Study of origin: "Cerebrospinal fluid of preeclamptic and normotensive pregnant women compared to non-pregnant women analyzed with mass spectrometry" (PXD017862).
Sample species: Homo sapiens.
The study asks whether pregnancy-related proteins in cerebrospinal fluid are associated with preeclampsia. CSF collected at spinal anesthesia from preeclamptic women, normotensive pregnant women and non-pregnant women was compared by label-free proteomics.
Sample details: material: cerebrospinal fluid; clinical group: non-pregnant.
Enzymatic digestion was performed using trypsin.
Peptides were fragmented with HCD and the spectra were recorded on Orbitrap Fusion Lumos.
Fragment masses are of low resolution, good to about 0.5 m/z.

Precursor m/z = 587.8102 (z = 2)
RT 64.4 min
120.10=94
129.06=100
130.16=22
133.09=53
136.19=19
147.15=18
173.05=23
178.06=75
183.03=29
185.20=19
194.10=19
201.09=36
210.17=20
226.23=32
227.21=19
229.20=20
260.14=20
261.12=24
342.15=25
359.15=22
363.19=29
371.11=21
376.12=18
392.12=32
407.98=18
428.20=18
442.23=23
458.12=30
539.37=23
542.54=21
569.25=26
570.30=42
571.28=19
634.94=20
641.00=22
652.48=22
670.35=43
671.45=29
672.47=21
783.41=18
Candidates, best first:
  EAVSGLLIMGAGG 0.90
Modifications: none
Formula: C50H87N13O17S
Theoretical neutral mass: 1173.6064 Da
Share of listed intensity explained: 26%
Cleavages seen: 5 of 12
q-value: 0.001
Peak identities:
133.09  y2
173.05  a2
183.03  b2-H2O
201.09  b2
261.12  y4
359.15  a4
392.12  y5
539.37  b6-H2O
670.35  b7
783.41  b8